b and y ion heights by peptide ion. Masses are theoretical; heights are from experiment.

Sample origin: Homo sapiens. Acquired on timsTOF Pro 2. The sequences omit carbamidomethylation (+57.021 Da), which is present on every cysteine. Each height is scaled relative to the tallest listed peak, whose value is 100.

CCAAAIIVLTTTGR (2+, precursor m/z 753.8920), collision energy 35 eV
232.140 50 y2
534.180 100 b5
648.367 69 y6
747.436 69 y7
859.416 96 b8
860.520 34 y8
1044.641 59 y10
1115.678 23 y11
1186.715 18 y12

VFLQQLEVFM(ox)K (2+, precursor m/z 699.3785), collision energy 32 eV
247.144 48 b2
360.228 49 b3
441.217 50 y3
488.287 33 b4
540.285 39 y4
616.345 49 b5
669.328 100 y5
729.429 52 b6
782.412 48 y6
858.472 33 b7
910.470 67 y7
957.540 18 b8
1038.529 80 y8
1151.613 37 y9
1251.644 53 b10
1298.681 31 y10

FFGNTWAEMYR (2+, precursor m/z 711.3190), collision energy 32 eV
295.144 47 b2
338.182 49 y2
352.166 50 b3
466.208 31 b4
469.223 60 y3
567.256 73 b5
598.265 47 y4
669.302 27 y5
753.336 38 b6
824.373 31 b7
855.382 97 y6
953.415 12 b8
956.429 33 y7
1070.472 38 y8
1084.456 100 b9
1127.494 59 y9
1247.519 19 b10

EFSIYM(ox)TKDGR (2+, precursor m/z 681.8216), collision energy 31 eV
232.140 60 y2
347.167 61 y3
364.150 60 b3
477.234 40 b4
576.310 46 y5
723.345 100 y6
886.409 47 y7
999.493 28 y8
1086.525 70 y9
1131.503 40 b9

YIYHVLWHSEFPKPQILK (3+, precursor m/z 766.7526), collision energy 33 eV
485.808 91 y8++
556.787 82 b8++
577.277 74 b4
593.845 71 y10++
664.825 58 b10++
676.345 51 b5
738.359 55 b11++
789.429 81 b6
811.956 27 y13++
823.540 62 y7
861.490 74 y14++
970.608 100 y8
975.509 65 b7
1011.552 54 y16++
1186.683 52 y10

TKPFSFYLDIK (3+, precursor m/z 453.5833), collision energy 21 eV
260.197 60 y2
327.203 72 b3
375.224 45 y3
443.239 72 y7++
474.271 84 b4
488.308 90 y4
550.277 66 b9++
561.303 69 b5
565.300 100 y9++
606.819 4 b10++
651.371 82 y5
708.372 77 b6
798.440 36 y6
871.435 59 b7
885.472 49 y7
1032.540 34 y8

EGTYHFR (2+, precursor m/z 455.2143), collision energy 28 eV
322.187 67 y2
459.246 100 y3
622.310 65 y4
723.357 76 y5
780.379 33 y6

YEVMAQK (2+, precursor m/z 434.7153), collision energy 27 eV
275.171 45 y2
293.113 49 b2
346.208 35 y3
477.249 37 y4
523.222 37 b4
576.317 100 y5
594.259 15 b5
705.360 36 y6

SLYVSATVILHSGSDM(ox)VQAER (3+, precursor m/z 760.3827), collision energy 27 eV
364.187 80 b3
463.255 52 b4
503.257 55 y4
550.287 69 b5
616.770 100 y11++
621.324 30 b6
664.864 52 b13++
722.372 32 b7
729.854 57 y13++
779.388 67 y14++
829.912 98 y15++
908.947 88 y17++
958.481 84 y18++
1040.012 62 y19++
1047.609 52 b10
1095.474 49 y10

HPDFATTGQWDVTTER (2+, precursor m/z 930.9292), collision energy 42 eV
235.119 100 b2
497.214 24 b4
506.257 31 y4
605.325 58 y5
720.352 73 y6
827.368 13 b8
955.427 47 b9
1034.490 92 y8
1091.512 32 y9
1192.559 25 y10

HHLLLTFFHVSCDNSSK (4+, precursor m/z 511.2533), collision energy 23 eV
388.209 37 b3
501.293 43 b4
550.247 34 y5
590.756 86 y10++
614.377 38 b5
664.290 41 y11++
666.864 23 b11++
714.814 100 y12++
771.356 56 y13++
797.309 45 y7
861.414 49 b14++
896.378 60 y8
1033.437 41 y9

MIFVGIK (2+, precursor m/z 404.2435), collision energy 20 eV
245.132 18 b2
260.197 22 y2
317.218 20 y3
392.200 20 b3
416.287 12 y4
491.269 15 b4
548.290 8 b5
563.355 100 y5
676.439 24 y6

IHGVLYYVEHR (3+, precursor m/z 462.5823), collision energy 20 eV
251.150 39 b2
270.648 43 y4++
312.178 49 y2
352.180 39 y5++
407.240 33 b4
423.729 37 b7++
433.711 45 y6++
441.220 32 y3
520.324 42 b5
540.289 38 y4
568.298 100 y9++
636.828 34 y10++
683.388 56 b6
703.352 25 y5
846.451 23 b7
866.416 31 y6
945.519 26 b8
979.500 40 y7